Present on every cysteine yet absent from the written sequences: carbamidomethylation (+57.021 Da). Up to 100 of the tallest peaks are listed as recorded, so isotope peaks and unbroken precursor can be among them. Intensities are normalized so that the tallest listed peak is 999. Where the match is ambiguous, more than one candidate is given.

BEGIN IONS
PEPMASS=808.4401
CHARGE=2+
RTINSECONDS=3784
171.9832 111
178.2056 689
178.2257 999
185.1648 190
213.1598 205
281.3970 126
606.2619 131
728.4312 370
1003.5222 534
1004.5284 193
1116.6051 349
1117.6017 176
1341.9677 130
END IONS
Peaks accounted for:
- y8, 1003.5222
- y5, 728.4312
- y9, 1116.6051
- b2, 213.1598
- y8 isotope, 1004.5284
- a2, 185.1648
- y9 isotope, 1117.6017
Match: VIASELGSMPELK(+114.04)K
Confidence: 85%
Alternative assignments: VIASELGSMPELKK(+114.04), probability 5%
Precursor mass error: +0.3 ppm; Explained intensity: 48%; Cleavages seen: 4 of 13; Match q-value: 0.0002; Order not shown by the fragments: V1-I2, A3-E5, G7-M9, P10-K14

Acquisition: In terms of species, the sample is from Homo sapiens. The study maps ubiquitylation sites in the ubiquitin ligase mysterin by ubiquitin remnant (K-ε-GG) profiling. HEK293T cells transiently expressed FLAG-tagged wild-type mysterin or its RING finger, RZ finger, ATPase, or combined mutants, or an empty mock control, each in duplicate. Digestion enzyme: trypsin. Spectra from Orbitrap Fusion Lumos, fragmentation method HCD.